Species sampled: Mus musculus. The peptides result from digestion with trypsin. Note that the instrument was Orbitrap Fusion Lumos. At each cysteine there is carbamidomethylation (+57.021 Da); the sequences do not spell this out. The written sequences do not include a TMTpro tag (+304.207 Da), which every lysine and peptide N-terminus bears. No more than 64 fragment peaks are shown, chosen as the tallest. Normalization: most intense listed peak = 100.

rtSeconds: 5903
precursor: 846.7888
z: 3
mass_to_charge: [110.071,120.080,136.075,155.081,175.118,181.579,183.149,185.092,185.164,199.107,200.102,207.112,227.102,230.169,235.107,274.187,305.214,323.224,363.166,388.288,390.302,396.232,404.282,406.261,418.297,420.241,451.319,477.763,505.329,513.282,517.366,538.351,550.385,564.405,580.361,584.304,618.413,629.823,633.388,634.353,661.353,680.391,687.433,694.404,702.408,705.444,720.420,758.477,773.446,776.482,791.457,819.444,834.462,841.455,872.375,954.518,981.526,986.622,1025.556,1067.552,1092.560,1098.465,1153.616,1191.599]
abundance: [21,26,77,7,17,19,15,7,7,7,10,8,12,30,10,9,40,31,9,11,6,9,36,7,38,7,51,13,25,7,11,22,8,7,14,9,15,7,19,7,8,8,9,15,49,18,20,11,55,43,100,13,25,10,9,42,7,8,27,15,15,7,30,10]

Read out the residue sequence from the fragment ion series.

The precursor appears at m/z 846.7888 with charge 3+; its neutral mass is 2537.345 Da.

y series, C-terminal end first, starting from the mass of water plus a proton (19.018):
y1 451.319: +432.301 = K(+304.21)
y2 580.361: +129.042 = E
y3 694.404: +114.043 = N
From the final y ion to the full peptide (MH+): 1843.95 = unidentified residues

Beginning at a proton (1.007), read the b ions from the N-terminus:
b1 404.282: +403.275 = V with the terminal +304.21
b2 505.329: +101.047 = T
b3 633.388: +128.059 = Q
b4 720.420: +87.032 = S
b5 791.457: +71.037 = A
b6 954.518: +163.061 = Y
b7 1025.556: +71.038 = A
b8 1153.616: +128.060 = Q

The complement of y 694.404 lies 691.34 from b 1153.616: unidentified residues

Sequence with mass gaps: VTQSAYAQ(691.34 Da)NEK.

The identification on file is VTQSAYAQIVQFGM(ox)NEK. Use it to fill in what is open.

The gap of 691.34 is IVQFGM(ox), calculated 691.336.
Its calculated mass is 2537.345 Da, and the precursor gives 2537.345.

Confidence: firm
Annotation:
mz,ion
451.319,y1
580.361,y2
694.404,y3
404.282,b1
505.329,b2
633.388,b3
720.420,b4
791.457,b5
954.518,b6
1025.556,b7
1153.616,b8
834.462,y5-CH4SO
981.526,y6-CH4SO
702.408,b4-H2O
773.446,b5-H2O
200.102,int AQ
207.112,int AY-CO
235.107,int AY
363.166,int YAQ
120.080,F immonium
136.075,Y immonium
305.214,whole tag